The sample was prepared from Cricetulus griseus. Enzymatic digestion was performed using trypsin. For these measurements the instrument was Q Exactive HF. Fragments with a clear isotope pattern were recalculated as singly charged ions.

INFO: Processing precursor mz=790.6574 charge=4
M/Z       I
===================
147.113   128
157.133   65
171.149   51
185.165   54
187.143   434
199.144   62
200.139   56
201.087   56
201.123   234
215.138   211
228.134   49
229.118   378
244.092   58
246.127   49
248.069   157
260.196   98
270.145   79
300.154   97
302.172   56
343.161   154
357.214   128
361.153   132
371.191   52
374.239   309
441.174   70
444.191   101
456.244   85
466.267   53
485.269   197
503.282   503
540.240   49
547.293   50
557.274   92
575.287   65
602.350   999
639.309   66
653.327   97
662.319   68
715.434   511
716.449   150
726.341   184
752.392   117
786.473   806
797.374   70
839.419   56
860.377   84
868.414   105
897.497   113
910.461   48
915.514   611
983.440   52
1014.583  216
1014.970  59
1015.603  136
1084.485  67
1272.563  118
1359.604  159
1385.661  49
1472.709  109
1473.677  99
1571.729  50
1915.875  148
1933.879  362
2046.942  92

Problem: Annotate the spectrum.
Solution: 147.11 (y1+ +K) | 260.20 (y2+ +L) | 374.24 (y3+ +N) | 503.28 (y4+ +E) | 602.35 (y5+ +V) | 715.43 (y6+ +I) | 786.47 (y7+ +A) | 915.51 (y8+ +E) | 1014.58 (y9+ +V) | 215.14 (b2+ +TL) | 302.17 (b3+ +S) | 575.29 (b5+ +C(cam)L) | 662.32 (b6+ +S) | 1933.88 (b19+) | 2046.94 (b20+ +L) | 357.21 (y3-NH3+) | 485.27 (y4-H2O+) | 897.50 (y8-H2O+) | 444.19 (b4-H2O+) | 557.27 (b5-H2O+) | 1915.88 (b19-H2O+) | 1014.97 (b20-H2O++) | 187.14 (a2+) | 547.29 (a5+) | 171.15 (int. VV-CO) | 199.14 (int. VV) | 200.14 (int. NL-CO) | 201.09 (int. EA) | 201.12 (int. LS) | 228.13 (int. NL) | 229.12 (int. DL) | 244.09 (int. EN) | 248.07 (int. SC(cam)) | 300.15 (int. VEA) | 343.16 (int. VEN) | 361.15 (int. LSC(cam)) | 441.17 (int. HSTD) | 456.24 (int. IVEN)

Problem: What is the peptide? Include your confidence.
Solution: TLSC(cam)LSTSTDAASVVHSTDLVVEAIVENLK
P(correct): 0.99
Runners-up: n/a